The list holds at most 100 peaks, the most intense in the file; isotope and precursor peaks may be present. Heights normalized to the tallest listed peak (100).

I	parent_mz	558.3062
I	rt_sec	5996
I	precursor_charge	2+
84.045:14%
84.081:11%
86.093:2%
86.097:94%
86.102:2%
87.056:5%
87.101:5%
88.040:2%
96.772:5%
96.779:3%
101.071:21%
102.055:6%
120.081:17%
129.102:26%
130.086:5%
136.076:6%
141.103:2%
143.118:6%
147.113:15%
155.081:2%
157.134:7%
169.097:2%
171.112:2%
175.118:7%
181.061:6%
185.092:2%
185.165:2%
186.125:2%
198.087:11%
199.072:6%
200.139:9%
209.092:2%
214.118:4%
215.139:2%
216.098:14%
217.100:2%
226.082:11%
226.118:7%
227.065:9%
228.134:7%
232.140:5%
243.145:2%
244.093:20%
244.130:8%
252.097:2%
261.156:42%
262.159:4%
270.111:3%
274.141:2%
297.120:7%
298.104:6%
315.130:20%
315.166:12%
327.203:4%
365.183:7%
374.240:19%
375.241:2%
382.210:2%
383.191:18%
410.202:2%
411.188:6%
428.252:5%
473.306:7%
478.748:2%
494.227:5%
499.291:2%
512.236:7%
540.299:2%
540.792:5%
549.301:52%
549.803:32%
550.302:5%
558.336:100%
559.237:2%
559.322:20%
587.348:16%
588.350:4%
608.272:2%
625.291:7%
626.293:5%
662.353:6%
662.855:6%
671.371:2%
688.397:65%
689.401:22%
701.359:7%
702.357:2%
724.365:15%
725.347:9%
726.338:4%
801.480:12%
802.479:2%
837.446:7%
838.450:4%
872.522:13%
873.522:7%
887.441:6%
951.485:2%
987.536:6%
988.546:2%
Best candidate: QDAITNVINK 0.99
Mods: none
Error: -0.3 ppm
Bond coverage: 9 of 9
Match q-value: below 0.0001
Ion assignments: 84.05 -> Q-NH3 immonium, 84.08 -> K-NH3 immonium, 86.10 -> L/I immonium, 87.06 -> N immonium, 87.10 -> L/I immonium isotope, 88.04 -> D immonium, 101.07 -> a1, 129.10 -> y1-H2O, 130.09 -> y1-NH3, 147.11 -> y1, 186.13 -> internal-NV-CO, 200.14 -> internal-IN-CO, 214.12 -> internal-NV, 215.14 -> internal-IT, 216.10 -> a2, 217.10 -> a2 isotope, 226.08 -> b2-H2O, 227.07 -> b2-NH3, 228.13 -> internal-IN, 243.15 -> y2-H2O, 244.09 -> b2, 244.13 -> y2-NH3, 261.16 -> y2, 262.16 -> y2 isotope, 297.12 -> b3-H2O, 298.10 -> b3-NH3, 315.13 -> b3, 315.17 -> internal-TNV, 327.20 -> internal-NVI, 374.24 -> y3, 375.24 -> y3 isotope, 410.20 -> b4-H2O, 411.19 -> b4-NH3, 428.25 -> y8-NH3++, 473.31 -> y4, 512.24 -> b5-NH3, 549.30 -> precursor-H2O++, 549.80 -> precursor-H2O++ isotope, 550.30 -> precursor-H2O++ 2nd isotope, 587.35 -> y5, 588.35 -> y5 isotope, 625.29 -> b6-H2O, 626.29 -> b6-H2O isotope, 671.37 -> y6-NH3, 688.40 -> y6, 689.40 -> y6 isotope, 724.37 -> b7-H2O, 725.35 -> b7-NH3, 801.48 -> y7, 802.48 -> y7 isotope, 837.45 -> b8-H2O, 838.45 -> b8-H2O isotope, 872.52 -> y8, 873.52 -> y8 isotope, 951.49 -> b9-H2O, 987.54 -> y9, 988.55 -> y9 isotope

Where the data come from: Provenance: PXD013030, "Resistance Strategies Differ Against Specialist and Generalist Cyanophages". Conditions of this sample: organism: Synechococcus; treatment: cyanophage infection. Digestion of the proteins employed trypsin. Instrument: Q Exactive; fragmentation: HCD.